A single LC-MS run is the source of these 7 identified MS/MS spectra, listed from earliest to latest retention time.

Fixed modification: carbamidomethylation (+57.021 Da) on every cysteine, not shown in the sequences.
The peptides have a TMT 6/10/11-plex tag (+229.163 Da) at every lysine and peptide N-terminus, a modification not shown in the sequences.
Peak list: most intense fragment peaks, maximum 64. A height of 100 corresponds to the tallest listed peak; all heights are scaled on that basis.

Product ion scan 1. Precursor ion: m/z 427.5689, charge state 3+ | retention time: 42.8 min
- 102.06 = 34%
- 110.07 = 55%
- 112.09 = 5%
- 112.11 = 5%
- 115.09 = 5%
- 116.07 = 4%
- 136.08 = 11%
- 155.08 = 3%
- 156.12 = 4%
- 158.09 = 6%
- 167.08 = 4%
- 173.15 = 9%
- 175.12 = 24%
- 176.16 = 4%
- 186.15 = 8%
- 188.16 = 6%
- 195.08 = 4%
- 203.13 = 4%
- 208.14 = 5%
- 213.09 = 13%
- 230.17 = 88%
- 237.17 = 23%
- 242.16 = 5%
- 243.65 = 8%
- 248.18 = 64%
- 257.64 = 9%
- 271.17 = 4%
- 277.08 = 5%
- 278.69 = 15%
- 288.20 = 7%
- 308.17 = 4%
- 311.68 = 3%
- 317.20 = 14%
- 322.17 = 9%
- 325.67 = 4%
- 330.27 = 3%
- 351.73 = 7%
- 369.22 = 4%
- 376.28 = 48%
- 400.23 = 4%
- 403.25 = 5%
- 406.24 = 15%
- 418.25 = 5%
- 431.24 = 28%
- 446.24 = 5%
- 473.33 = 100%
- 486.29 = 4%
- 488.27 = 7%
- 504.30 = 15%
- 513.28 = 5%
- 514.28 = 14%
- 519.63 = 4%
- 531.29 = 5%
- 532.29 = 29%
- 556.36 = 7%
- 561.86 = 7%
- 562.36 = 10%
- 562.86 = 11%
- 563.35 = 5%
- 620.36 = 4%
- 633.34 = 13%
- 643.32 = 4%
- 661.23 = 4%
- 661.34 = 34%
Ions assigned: [(376.28, "y1"), (473.33, "y2"), (237.17, "y2++"), (620.36, "y3"), (317.20, "b1"), (431.24, "b2"), (532.29, "b3"), (661.34, "b4"), (556.36, "y3-CH4SO"), (514.28, "b3-H2O"), (643.32, "b4-H2O"), (403.25, "a2"), (504.30, "a3"), (633.34, "a4"), (406.24, "prec-CH4SO+++"), (102.06, "Imm-E"), (230.17, "tag ion")]
Peptide candidates:
* SNTEM(+15.99)PK	firm, 99%
Molecular formula: C48[13C]8H95N11[15N]2O18S | Monoisotopic mass: 1279.6848 Da | Intensity explained: 54% | Order not fixed by the main ion series: none

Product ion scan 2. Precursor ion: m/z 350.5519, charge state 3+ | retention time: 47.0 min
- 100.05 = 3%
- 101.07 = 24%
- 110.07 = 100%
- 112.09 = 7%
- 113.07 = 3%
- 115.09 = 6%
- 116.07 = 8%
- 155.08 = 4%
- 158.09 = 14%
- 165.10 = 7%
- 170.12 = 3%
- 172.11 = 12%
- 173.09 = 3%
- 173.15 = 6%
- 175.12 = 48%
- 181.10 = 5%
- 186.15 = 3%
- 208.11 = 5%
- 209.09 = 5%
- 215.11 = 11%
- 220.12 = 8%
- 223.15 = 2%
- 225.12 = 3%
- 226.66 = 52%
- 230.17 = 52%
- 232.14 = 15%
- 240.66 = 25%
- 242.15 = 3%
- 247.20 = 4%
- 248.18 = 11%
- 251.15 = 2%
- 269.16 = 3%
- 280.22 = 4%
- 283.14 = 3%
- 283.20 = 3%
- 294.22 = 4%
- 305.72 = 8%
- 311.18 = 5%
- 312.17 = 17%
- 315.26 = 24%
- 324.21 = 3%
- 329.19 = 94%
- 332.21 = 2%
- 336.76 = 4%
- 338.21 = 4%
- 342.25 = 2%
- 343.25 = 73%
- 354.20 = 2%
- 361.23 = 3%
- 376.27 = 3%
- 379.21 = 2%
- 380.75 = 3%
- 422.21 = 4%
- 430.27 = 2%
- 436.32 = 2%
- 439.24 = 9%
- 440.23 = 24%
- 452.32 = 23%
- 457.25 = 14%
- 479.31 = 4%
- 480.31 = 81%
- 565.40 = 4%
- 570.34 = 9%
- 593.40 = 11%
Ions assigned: [(175.12, "y1"), (232.14, "y2"), (329.19, "y3"), (165.10, "y3++"), (457.25, "y4"), (570.34, "y5"), (354.20, "y6++"), (343.25, "b1"), (480.31, "b2"), (240.66, "b2++"), (593.40, "b3"), (361.23, "b4++"), (158.09, "y1-NH3"), (215.11, "y2-NH3"), (311.18, "y3-H2O"), (312.17, "y3-NH3"), (439.24, "y4-H2O"), (440.23, "y4-NH3"), (315.26, "a1"), (452.32, "a2"), (565.40, "a3"), (155.08, "int(PG)"), (223.15, "int(HL-CO)"), (242.15, "int(LQ)"), (251.15, "int(HL)"), (283.14, "int(QPG)"), (379.21, "int(HLQ)"), (101.07, "Imm-Q"), (110.07, "Imm-H"), (112.09, "Imm-R-NH3"), (230.17, "tag ion")]
Peptide candidates:
* LHLQPGR	firm, 99%
Molecular formula: C44[13C]4H81N14[15N]O11 | Monoisotopic mass: 1048.6345 Da | Intensity explained: 79% | Order not fixed by the main ion series: none

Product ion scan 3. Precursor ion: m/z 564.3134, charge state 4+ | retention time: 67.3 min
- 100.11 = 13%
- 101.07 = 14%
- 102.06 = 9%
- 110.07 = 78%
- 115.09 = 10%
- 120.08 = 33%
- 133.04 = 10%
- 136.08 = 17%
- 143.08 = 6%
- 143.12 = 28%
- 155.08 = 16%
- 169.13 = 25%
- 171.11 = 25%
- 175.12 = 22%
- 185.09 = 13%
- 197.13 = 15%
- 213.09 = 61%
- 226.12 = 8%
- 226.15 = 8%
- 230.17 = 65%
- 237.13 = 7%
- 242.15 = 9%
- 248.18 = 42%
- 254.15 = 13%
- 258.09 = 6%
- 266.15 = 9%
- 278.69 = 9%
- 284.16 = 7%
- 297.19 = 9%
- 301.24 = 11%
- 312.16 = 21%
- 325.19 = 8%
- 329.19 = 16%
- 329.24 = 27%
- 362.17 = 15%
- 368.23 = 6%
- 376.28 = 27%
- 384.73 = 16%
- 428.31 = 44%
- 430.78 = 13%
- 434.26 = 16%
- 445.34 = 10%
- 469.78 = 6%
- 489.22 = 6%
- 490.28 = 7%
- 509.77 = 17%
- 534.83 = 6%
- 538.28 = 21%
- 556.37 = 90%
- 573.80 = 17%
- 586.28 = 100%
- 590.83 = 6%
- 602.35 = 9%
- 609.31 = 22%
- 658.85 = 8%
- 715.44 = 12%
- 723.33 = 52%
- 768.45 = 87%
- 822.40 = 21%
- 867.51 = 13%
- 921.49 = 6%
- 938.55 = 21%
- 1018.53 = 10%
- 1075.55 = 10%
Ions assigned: [(175.12, "y1"), (329.19, "y3"), (489.22, "y4"), (586.28, "y5"), (723.33, "y6"), (362.17, "y6++"), (822.40, "y7"), (1018.53, "y9"), (509.77, "y9++"), (1075.55, "y10"), (538.28, "y10++"), (573.80, "y11++"), (609.31, "y12++"), (658.85, "y13++"), (329.24, "b1"), (428.31, "b2"), (556.37, "b3"), (768.45, "b5"), (867.51, "b6"), (938.55, "b7"), (312.16, "y3-NH3"), (301.24, "a1"), (115.09, "int(AA-CO)"), (143.08, "int(AA)"), (143.12, "int(VA-CO)"), (155.08, "int(GP)"), (169.13, "int(PV-CO)"), (171.11, "int(VA)"), (185.09, "int(PD-CO)"), (197.13, "int(PV)"), (213.09, "int(PD)"), (226.12, "int(QP)"), (237.13, "int(VH)"), (242.15, "int(AVA)"), (254.15, "int(GPV)"), (258.09, "int(PC)"), (325.19, "int(VQP)"), (101.07, "Imm-Q"), (110.07, "Imm-H"), (133.04, "Imm-C(cam)"), (230.17, "tag ion")]
Peptide candidates:
* VVQPDVAVAAGPVVHPCPGR	firm, 99%
Molecular formula: C97[13C]4H165N28[15N]O27S | Monoisotopic mass: 2253.2255 Da | Intensity explained: 78% | Order not fixed by the main ion series: P4-D5, P12-V13, P18-G19

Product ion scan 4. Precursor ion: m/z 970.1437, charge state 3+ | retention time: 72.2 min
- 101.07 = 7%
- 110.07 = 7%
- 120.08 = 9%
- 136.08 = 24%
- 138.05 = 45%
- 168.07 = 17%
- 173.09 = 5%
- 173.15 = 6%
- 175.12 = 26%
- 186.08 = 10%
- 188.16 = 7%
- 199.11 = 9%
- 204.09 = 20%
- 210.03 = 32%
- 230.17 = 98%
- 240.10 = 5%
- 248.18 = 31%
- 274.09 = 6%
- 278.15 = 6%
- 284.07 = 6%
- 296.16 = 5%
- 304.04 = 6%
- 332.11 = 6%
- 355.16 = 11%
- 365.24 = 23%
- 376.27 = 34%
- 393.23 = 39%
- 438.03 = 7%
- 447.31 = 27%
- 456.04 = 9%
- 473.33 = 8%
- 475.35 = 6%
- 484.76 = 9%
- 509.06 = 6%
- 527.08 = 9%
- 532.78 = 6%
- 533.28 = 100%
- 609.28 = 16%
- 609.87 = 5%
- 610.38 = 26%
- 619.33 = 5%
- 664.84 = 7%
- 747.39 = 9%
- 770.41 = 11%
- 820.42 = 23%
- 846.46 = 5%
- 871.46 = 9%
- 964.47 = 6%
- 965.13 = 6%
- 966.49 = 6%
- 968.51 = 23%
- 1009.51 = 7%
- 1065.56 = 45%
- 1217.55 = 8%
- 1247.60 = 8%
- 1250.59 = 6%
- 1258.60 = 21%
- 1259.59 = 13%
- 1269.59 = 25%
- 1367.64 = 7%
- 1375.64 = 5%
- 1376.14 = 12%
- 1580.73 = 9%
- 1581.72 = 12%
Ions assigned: [(175.12, "y1"), (1269.59, "y10"), (1580.73, "y13"), (1258.60, "y20++"), (393.23, "b1"), (619.33, "b3"), (747.39, "b4"), (846.46, "b5"), (1009.51, "b6"), (664.84, "b8++"), (820.42, "b11++"), (1367.64, "b20++"), (365.24, "a1"), (964.47, "prec-NH3+++"), (355.16, "int(PEQ)"), (101.07, "Imm-Q"), (120.08, "Imm-F"), (136.08, "Imm-Y"), (230.17, "tag ion"), (1581.72, "y13 isotope")]
Peptide candidates:
* YPEQVYYRPVDQYSNQNNFVR	good, 90%
Molecular formula: C129[13C]4H191N34[15N]O39 | Monoisotopic mass: 2907.4143 Da | Intensity explained: 37% | Order not fixed by the main ion series: P2-E3, Y7-R8, P9-D11, Q12-V20

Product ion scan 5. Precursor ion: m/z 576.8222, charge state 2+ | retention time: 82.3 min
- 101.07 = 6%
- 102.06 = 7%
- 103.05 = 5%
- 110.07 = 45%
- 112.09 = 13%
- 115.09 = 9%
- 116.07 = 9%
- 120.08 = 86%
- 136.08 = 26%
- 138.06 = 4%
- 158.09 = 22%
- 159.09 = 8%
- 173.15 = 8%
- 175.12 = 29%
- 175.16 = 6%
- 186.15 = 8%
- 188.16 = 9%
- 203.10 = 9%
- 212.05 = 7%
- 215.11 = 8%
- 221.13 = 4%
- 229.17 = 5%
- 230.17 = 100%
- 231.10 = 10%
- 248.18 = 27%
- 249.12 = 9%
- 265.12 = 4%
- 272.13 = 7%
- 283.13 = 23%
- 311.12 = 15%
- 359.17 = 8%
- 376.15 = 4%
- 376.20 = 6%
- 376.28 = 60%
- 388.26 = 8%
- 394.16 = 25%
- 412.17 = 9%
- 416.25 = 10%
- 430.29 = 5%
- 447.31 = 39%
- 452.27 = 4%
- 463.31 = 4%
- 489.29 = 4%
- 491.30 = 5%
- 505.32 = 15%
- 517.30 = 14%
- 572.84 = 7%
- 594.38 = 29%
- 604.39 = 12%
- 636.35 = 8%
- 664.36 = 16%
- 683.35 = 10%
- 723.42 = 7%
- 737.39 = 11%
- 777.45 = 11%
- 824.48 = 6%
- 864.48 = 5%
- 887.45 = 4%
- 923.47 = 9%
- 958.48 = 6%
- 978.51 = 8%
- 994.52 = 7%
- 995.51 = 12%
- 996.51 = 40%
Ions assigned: [(175.12, "y1"), (376.20, "y4"), (489.29, "y5"), (636.35, "y6"), (737.39, "y7"), (416.25, "b1"), (517.30, "b2"), (664.36, "b3"), (777.45, "b4"), (864.48, "b5"), (978.51, "b7"), (158.09, "y1-NH3"), (215.11, "y2-NH3"), (272.13, "y3-NH3"), (359.17, "y4-NH3"), (388.26, "a1"), (112.09, "Imm-R-NH3"), (120.08, "Imm-F"), (159.09, "Imm-W"), (230.17, "tag ion")]
Peptide candidates:
* WTFLSGGR	firm, 99%
Molecular formula: C51[13C]4H82N13[15N]O13 | Monoisotopic mass: 1151.6290 Da | Intensity explained: 40% | Order not fixed by the main ion series: none

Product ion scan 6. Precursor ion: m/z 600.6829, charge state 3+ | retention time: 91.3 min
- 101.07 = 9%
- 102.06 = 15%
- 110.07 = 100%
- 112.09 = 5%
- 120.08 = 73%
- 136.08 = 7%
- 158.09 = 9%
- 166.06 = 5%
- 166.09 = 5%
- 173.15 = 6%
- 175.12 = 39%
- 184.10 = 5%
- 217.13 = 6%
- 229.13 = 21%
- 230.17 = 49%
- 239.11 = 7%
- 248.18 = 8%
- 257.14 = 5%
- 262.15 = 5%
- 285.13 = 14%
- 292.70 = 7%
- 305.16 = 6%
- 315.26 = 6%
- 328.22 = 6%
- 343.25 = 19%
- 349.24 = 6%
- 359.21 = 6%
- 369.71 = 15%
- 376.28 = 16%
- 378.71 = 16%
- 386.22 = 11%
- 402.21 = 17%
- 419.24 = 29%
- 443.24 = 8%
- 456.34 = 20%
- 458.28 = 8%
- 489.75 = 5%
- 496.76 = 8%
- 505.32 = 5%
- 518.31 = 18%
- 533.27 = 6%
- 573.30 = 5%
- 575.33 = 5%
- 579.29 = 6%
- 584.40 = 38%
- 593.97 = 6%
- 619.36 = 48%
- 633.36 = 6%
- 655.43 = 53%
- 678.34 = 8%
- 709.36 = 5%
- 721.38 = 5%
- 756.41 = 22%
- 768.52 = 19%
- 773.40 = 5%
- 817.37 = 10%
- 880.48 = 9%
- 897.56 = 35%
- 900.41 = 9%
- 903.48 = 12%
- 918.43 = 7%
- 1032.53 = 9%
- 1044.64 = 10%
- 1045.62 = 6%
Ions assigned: [(175.12, "y1"), (419.24, "y3"), (518.31, "y4"), (619.36, "y5"), (756.41, "y6"), (378.71, "y6++"), (903.48, "y7"), (1032.53, "y8"), (573.30, "y9++"), (343.25, "b1"), (456.34, "b2"), (584.40, "b3"), (655.43, "b4"), (768.52, "b5"), (897.56, "b6"), (1044.64, "b7"), (158.09, "y1-NH3"), (305.16, "y2-NH3"), (402.21, "y3-NH3"), (369.71, "y6-H2O++"), (443.24, "y7-H2O++"), (633.36, "b9-NH3++"), (315.26, "a1"), (239.11, "int(HT)"), (257.14, "int(FH-CO)"), (285.13, "int(FH)"), (101.07, "Imm-Q"), (102.06, "Imm-E"), (110.07, "Imm-H"), (112.09, "Imm-R-NH3"), (120.08, "Imm-F"), (230.17, "tag ion")]
Peptide candidates:
* ILQALEFHTVPFR	firm, 99%
Molecular formula: C83[13C]4H135N20[15N]O20 | Monoisotopic mass: 1799.0297 Da | Intensity explained: 76% | Order not fixed by the main ion series: P11-F12

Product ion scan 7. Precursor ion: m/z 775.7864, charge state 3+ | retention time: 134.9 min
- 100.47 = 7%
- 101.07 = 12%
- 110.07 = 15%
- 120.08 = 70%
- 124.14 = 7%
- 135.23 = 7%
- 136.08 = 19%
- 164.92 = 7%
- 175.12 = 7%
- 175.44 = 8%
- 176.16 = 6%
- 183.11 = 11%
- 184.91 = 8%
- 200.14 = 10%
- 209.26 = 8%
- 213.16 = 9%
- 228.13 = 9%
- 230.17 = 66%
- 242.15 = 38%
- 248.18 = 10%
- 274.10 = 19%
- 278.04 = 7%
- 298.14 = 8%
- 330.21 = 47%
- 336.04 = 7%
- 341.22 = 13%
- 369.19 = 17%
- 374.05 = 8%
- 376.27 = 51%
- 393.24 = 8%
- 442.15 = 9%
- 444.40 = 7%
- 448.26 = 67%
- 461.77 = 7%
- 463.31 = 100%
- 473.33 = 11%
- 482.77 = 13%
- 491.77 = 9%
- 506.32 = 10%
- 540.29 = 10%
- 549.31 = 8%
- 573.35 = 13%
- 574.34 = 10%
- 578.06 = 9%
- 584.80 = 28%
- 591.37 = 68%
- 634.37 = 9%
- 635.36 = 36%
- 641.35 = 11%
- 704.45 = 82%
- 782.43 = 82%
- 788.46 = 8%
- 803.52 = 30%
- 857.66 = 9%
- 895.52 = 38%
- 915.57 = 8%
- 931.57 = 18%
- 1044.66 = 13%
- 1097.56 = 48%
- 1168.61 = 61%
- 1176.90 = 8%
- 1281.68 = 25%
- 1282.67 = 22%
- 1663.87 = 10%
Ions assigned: [(376.27, "y1"), (463.31, "y2"), (591.37, "y3"), (704.45, "y4"), (803.52, "y5"), (931.57, "y6"), (1044.66, "y7"), (393.24, "b1"), (506.32, "b2"), (635.36, "b3"), (782.43, "b4"), (895.52, "b5"), (1097.56, "b7"), (1168.61, "b8"), (1281.68, "b9"), (573.35, "y3-H2O"), (574.34, "y3-NH3"), (200.14, "int(QV-CO)"), (213.16, "int(VL)"), (228.13, "int(QV)"), (242.15, "int(IQ)"), (274.10, "int(SDA)"), (341.22, "int(IQV)"), (101.07, "Imm-Q"), (120.08, "Imm-F"), (136.08, "Imm-Y"), (230.17, "tag ion")]
Peptide candidates:
* YLEFISDAIIQVLQSK	firm, 99%
Molecular formula: C103[13C]8H179N21[15N]2O30 | Monoisotopic mass: 2324.3397 Da | Intensity explained: 68% | Order not fixed by the main ion series: S6-D7

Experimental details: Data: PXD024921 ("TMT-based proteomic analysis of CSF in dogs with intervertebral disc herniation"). The analysed material came from Canis lupus familiaris. Conditions of this sample: material: cerebrospinal fluid; multiplexed groups: intervertebral disc herniation and healthy control, with pooled internal standard. Peptides were produced with trypsin as the protease. Analysis was carried out on Q Exactive Plus.